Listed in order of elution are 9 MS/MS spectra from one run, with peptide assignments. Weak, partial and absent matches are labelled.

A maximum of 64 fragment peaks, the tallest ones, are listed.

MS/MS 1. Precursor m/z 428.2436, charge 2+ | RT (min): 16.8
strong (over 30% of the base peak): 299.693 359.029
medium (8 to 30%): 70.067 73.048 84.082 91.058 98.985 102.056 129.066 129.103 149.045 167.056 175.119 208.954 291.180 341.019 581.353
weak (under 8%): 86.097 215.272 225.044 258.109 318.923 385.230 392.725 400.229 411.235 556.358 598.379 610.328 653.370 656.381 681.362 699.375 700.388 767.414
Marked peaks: 175.119 y1 +R, 598.379 y5, 299.693 y5(2+), 392.725 y7(2+) +GE, 129.066 b2 +AG, 258.109 b3 +E, 610.328 b6 +PVR, 681.362 b7 +A, 385.230 y3-NH3, 581.353 y5-NH3, 291.180 y5-NH3(2+), 767.414 y7-NH3, 653.370 a7, 70.067 imm. P, 102.056 imm. E
Sequence: AGEPVRAR
Confidence: 0.98
Next best: n/a
Monoisotopic mass: 854.4722 Da | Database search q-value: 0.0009 | Protein's organism: Mus musculus | Residues whose order the peaks leave open: P4-R6

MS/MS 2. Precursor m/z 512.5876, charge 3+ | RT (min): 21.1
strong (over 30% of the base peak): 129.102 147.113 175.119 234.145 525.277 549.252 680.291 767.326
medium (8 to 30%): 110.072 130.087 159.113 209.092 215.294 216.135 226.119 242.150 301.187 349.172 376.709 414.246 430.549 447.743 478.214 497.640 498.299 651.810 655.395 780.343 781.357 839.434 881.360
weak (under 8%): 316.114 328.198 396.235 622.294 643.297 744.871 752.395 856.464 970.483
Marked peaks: 147.113 y1 +K, 234.145 y2 +S, 349.172 y3 +D, 478.214 y4 +E, 549.252 y5 +A, 680.291 y6 +M, 767.326 y7 +S, 881.360 y8 +N, 414.246 b3 +RKE, 655.395 b5 +LQ, 328.198 b5(2+), 856.464 b7 +NS, 651.810 b11(2+), 129.102 y1-H2O, 130.087 y1-NH3, 216.135 y2-H2O, 396.235 b3-H2O, 376.709 b6-NH3(2+), 839.434 b7-NH3, 970.483 b8-NH3, 643.297 b11-NH3(2+), 242.150 int LQ, 316.114 int AED
Sequence: RKELQNSMAEDSK
Confidence: 0.99
Next best: n/a
Monoisotopic mass: 1534.7410 Da | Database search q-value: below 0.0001 | Protein's organism: Mus musculus | Residues whose order the peaks leave open: R1-E3, L4-Q5

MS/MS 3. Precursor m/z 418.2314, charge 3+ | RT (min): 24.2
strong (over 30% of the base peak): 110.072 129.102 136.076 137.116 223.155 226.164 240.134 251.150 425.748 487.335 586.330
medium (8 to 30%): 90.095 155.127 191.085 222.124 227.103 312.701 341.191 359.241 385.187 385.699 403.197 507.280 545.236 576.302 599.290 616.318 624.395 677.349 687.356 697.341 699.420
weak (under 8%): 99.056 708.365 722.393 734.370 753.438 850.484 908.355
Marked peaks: 487.335 y4, 624.395 y5 +H, 312.701 y5(2+), 753.438 y6 +E, 850.484 y7 +P, 425.748 y7(2+), 507.280 y8(2+) +Y, 240.134 b2 +(-17.03)-QK, 403.197 b3 +Y, 129.102 y1-H2O, 222.124 b2-H2O, 385.187 b3-H2O, 110.072 imm. H, 136.076 imm. Y
Sequence: (-17.03)-QKYPEHAIRK
Confidence: 0.99
Next best: n/a
Monoisotopic mass: 1251.6724 Da | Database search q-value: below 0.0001 | Protein's organism: Mus musculus | Residues whose order the peaks leave open: Q1-K2, A7-K10

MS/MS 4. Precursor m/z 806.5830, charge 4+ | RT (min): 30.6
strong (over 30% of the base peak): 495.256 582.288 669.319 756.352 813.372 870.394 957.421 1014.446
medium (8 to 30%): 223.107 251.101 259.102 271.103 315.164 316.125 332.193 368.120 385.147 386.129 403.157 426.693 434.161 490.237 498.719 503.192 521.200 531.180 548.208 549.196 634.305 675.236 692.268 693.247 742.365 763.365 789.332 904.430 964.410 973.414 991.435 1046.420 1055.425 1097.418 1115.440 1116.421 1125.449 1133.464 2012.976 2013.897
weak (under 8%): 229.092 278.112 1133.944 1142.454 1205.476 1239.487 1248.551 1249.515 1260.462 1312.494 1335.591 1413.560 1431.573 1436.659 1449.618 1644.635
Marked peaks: 332.193 y3 +QGK, 495.256 y4 +Y, 582.288 y5 +S, 669.319 y6 +S, 756.352 y7 +S, 813.372 y8 +G, 870.394 y9 +G, 957.421 y10 +S, 1014.446 y11 +G, 1335.591 y14 +YGT, 1449.618 y16 +GG, 973.414 y21(2+), 316.125 b4, 403.157 b5 +S, 1133.944 b25(2+), 315.164 y3-NH3, 426.693 y9-H2O(2+), 498.719 y11-H2O(2+), 964.410 y21-H2O(2+), 1133.464 y24-NH3(2+), 385.147 b5-H2O, 386.129 b5-NH3, 548.208 b6-H2O, 549.196 b6-NH3, 692.268 b8-H2O, 693.247 b8-NH3, 1097.418 b13-H2O, 1260.462 b14-H2O, 223.107 int SY-CO, 229.092 int GGN, 251.101 int SY, 259.102 int GNS, 278.112 int YN
Sequence: SGGNSYGSSGSSSYNTGSHGGYGTGSGGSSSYQGK
Confidence: 0.90
Next best: n/a
Monoisotopic mass: 3222.2994 Da | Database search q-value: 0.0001 | Protein's organism: Mus musculus | Residues whose order the peaks leave open: S1-N4, Y6-Y14, N15-H19, Y22-T24, Q33-K35

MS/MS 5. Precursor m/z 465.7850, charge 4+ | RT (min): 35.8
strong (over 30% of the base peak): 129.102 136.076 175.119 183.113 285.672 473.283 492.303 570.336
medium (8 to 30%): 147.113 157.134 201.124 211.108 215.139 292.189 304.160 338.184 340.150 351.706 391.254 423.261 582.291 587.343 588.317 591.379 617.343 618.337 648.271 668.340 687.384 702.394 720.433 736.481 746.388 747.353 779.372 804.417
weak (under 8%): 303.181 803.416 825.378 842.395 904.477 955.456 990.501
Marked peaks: 175.119 y1 +R, 303.181 y2 +Q, 473.283 y4 +AV, 570.336 y5 +P, 285.672 y5(2+), 736.481 b6, 492.303 b4-H2O
Sequence: KQRPLLPKETVPAVQR
Confidence: 0.90
Next best: n/a
Monoisotopic mass: 1859.1105 Da | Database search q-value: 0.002 | Protein's organism: Mus musculus | Residues whose order the peaks leave open: K1-L6, P7-V11, A13-V14

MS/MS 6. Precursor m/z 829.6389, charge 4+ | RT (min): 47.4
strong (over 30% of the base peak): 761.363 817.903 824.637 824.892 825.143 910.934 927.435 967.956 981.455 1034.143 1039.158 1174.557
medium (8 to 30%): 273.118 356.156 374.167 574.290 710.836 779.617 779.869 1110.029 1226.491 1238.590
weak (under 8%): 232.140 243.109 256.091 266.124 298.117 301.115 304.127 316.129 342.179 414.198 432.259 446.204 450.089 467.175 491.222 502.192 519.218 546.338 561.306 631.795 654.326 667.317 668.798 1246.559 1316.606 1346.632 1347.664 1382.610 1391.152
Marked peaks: 432.259 y4, 561.306 y5 +E, 574.290 y10(2+), 631.795 y11(2+) +D, 667.317 y12(2+) +A, 710.836 y13(2+) +S, 761.363 y14(2+) +T, 817.903 y15(2+) +L, 910.934 y17(2+) +GE, 967.956 y18(2+) +N, 1110.029 y21(2+) +NGI, 1174.557 y22(2+) +E, 1238.590 y23(2+) +K, 1346.632 y25(2+) +DT, 981.455 y27(3+) +YS, 1034.143 y29(3+) +GT, 273.118 b3 +SQG, 374.167 b4 +T, 1316.606 y12-NH3, 256.091 b3-NH3, 356.156 b4-H2O, 519.218 b5-H2O, 825.143 precursor-H2O(4+), 301.115 int ENG, 342.179 int GING, 414.198 int ENGI, 467.175 int TYSD
Sequence: SQGTYSDTKENGINGELTSADRETAEEVSAR
Confidence: 0.99
Next best: n/a
Monoisotopic mass: 3314.5135 Da | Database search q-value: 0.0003 | Protein's organism: Mus musculus | Residues whose order the peaks leave open: S1-Q2, Y5-S6, D7-T8, N11-I13, G15-E16, R22-E26, V28-R31

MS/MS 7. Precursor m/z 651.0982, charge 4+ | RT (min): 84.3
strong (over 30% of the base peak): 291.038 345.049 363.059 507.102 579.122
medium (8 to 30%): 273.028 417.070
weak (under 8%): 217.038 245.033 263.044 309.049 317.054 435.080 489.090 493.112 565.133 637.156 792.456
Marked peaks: 792.456 y14(2+)
Sequence: QMGVTEWSVNGSPIDTLREILKK
Confidence: 0.60
Next best: something else, probability 0.40

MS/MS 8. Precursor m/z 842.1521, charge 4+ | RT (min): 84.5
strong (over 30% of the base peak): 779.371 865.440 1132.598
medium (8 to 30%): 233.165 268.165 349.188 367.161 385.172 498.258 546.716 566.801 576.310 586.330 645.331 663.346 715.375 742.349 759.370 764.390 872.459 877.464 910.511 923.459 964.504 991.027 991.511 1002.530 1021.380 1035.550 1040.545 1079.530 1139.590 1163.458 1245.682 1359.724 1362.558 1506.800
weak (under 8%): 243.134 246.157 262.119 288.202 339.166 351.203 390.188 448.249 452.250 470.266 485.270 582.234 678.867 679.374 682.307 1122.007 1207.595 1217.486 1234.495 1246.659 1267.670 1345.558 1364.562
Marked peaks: 349.188 y3 +SSR, 448.249 y4 +V, 576.310 y6 +GA, 663.346 y7 +S, 764.390 y8 +T, 865.440 y9 +T, 964.504 y10 +V, 1035.550 y11 +A, 1132.598 y12 +P, 566.801 y12(2+), 1245.682 y13 +L, 1359.724 y14 +N, 1506.800 y15 +F, 1002.530 y20(2+), 1021.380 b11, 1163.458 b13 +AA, 1234.495 b14 +A, 1362.558 b15 +Q, 645.331 y7-H2O, 385.172 b4-NH3, 1217.486 b14-NH3, 1345.558 b15-NH3, 243.134 int EI, 262.119 int FN, 268.165 int PAV, 498.258 int PGTEI
Sequence: LNSSGGGDSDMAAAQPGTEIFNLPAVTTSGAVSSR
Confidence: 0.90
Next best: n/a
Monoisotopic mass: 3364.5841 Da | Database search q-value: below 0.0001 | Protein's organism: Mus musculus | Residues whose order the peaks leave open: L1-M11, P16-I20, G30-A31, S33-R35

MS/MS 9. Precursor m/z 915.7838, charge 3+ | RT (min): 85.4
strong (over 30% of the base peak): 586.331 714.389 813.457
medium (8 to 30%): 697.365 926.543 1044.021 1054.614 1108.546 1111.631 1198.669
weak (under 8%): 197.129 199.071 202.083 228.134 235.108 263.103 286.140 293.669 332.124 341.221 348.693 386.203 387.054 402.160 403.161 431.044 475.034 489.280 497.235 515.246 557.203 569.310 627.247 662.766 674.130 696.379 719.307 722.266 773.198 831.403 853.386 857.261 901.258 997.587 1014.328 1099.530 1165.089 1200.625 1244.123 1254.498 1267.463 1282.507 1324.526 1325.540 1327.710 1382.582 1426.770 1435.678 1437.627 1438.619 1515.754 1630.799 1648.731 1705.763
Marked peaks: 1648.731 y14, 1705.763 y15 +G, 853.386 y15(2+), 1165.089 y21(2+), 286.140 b3 +VEG
Sequence: VEGMVALVQLGPEWHGMLYSQADSK
Confidence: 0.60
Next best: something else, probability 0.40

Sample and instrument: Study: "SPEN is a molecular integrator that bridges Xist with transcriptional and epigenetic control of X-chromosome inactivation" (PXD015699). The sample is from Mus musculus. The study asks how the Xist-binding protein SPEN mediates gene silencing during X-chromosome loss of activity in mouse embryos and embryonic stem cells. Proteomics after GFP-trap pull-down from nuclear extracts was used to identify protein partners of SPEN's SPOC domain. Sample details: material: nuclear extract; extract: GFP-trap immunoprecipitate. Proteins were proteolysed with trypsin. MS instrument: Q Exactive HF-X | fragmentation: HCD.